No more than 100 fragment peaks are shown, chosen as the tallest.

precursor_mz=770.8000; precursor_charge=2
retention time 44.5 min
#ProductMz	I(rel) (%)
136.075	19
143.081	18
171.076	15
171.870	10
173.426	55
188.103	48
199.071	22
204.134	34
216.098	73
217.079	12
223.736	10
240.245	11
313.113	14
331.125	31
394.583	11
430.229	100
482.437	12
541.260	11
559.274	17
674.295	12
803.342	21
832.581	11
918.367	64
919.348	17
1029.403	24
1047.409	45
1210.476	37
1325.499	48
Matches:
- NTDYEDEDEPEGK, probability 99%
Precursor error: +0.4 ppm
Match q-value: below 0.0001
Source protein: Cell division protein SepF (sepF, C0D9X3)
Location: 42-54
Taxon: [Clostridium] asparagiforme
Precursor neutral mass: 1539.585 Da
Order not shown by the fragments: N1-T2, P10-E11, G12-K13
Peak assignments: y2 (204.134) | y4 (430.229) | y5 (559.274) | y6 (674.295) | y7 (803.342) | y8 (918.367) | y9 (1047.409) | y10 (1210.476) | y11 (1325.499) | b2 (216.098) | b3 (331.125) | y5-18 (541.260) | y9-18 (1029.403) | b2-17 (199.071) | b3-18 (313.113) | a2 (188.103) | Y immonium (136.075)

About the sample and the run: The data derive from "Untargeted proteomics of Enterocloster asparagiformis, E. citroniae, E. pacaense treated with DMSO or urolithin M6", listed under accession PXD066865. The sample: material: cell lysate; treatment: vehicle (DMSO); time: 4 h. Digestion was done with trypsin. Instrument | Orbitrap Fusion.